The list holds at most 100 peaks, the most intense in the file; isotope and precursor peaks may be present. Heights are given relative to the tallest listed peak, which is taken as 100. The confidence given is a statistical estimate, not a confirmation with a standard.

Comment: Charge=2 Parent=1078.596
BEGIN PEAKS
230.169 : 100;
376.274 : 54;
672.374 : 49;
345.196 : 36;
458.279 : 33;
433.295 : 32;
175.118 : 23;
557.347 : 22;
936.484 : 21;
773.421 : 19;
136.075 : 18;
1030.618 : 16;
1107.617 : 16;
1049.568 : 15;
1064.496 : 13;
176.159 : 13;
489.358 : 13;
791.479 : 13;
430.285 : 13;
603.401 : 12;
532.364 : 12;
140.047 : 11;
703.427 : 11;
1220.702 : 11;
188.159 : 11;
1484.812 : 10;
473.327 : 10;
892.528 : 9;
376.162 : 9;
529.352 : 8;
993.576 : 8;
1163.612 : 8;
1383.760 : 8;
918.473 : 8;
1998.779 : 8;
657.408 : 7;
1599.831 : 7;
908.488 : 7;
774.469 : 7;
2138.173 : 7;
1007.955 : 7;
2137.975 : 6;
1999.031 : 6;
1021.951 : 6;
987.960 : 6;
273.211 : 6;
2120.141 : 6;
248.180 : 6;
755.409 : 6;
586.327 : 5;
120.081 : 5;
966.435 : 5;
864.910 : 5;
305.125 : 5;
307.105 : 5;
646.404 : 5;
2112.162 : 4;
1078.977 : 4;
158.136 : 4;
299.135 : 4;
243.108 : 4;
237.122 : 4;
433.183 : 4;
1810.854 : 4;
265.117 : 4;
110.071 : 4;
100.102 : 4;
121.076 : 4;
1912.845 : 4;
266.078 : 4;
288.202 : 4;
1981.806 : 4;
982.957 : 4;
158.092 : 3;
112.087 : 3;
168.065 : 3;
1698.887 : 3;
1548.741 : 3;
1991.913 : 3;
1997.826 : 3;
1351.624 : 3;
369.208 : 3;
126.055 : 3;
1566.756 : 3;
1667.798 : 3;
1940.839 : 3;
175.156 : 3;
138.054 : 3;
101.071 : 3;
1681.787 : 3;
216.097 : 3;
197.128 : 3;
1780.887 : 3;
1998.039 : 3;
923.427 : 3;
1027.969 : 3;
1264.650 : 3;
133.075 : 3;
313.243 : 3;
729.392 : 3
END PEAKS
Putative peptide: (tmt)-DLVDTYINTTSTNIK(tmt) (secure)
Molecular formula: C89[13C]8H160N20[15N]2O32; Matched intensity: 57%; Bond coverage: 13 of 14; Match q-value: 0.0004; Precursor neutral mass: 2155.177 Da; Order not shown by the fragments: S11-T12
What each peak is: {"376.274": "y1", "489.358": "y2", "603.401": "y3", "791.479": "y5", "892.528": "y6", "993.576": "y7", "1107.617": "y8", "1220.702": "y9", "1383.760": "y10", "1484.812": "y11", "1599.831": "y12", "345.196": "b1", "458.279": "b2", "557.347": "b3", "672.374": "b4", "773.421": "b5", "936.484": "b6", "1049.568": "b7", "1163.612": "b8", "1264.650": "b9", "755.409": "b5-H2O", "918.473": "b6-H2O", "430.285": "a2", "529.352": "a3", "908.488": "a6", "216.097": "int. NT", "237.122": "int. TY-CO", "265.117": "int. TY", "136.075": "immonium Y", "230.169": "intact tag"}

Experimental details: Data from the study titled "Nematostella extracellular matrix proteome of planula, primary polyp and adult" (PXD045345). Origin (species): Nematostella vectensis. Conditions of this sample: material: decellularized mesoglea (extracellular matrix). Enzyme: trypsin. The peptides were measured on Q Exactive.